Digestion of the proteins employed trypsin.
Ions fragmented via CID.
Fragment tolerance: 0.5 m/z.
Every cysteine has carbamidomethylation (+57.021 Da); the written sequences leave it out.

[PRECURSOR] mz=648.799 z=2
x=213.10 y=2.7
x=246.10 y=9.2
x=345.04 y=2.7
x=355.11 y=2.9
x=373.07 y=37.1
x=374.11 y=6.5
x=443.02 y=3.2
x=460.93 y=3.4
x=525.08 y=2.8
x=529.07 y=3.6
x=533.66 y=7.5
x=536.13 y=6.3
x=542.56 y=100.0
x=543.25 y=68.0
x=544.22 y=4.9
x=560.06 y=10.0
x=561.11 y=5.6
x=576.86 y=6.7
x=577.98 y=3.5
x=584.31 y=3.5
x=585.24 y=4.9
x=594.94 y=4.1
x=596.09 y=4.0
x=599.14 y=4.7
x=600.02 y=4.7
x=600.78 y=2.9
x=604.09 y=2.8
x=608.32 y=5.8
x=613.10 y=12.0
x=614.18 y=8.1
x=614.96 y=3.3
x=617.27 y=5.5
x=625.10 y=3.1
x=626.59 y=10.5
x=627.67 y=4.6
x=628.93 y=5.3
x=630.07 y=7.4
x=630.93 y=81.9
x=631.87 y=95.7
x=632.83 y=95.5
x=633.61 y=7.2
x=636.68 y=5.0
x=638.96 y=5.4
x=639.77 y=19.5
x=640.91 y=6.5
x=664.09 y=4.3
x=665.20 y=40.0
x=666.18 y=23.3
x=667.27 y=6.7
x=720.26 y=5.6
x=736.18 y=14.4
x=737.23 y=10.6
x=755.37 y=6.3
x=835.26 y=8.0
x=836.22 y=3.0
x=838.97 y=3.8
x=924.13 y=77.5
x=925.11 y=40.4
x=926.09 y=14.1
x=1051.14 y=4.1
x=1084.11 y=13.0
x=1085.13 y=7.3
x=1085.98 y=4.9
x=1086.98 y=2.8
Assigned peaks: [(246.10, "y2 +AR"), (664.09, "y6"), (924.13, "y8 +PY"), (1084.11, "y9 +C"), (542.56, "y9 2+"), (213.10, "b2 +VL"), (373.07, "b3 +C"), (720.26, "b6 +PYS"), (1051.14, "b9 +SED"), (560.06, "y5-NH3"), (355.11, "b3-H2O"), (345.04, "a3"), (639.77, "parent-H2O 2+"), (374.11, "b3 isotope"), (925.11, "y8 isotope"), (1085.13, "y9 isotope")]
What it could be:
1. VLCPYSSEDAR: 98%
Explained intensity: 35%
Bond coverage: 5 of 10
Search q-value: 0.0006
Observed mass: 1295.583 Da
Order not shown by the fragments: V1-L2, P4-Y5, S7-D9, A10-R11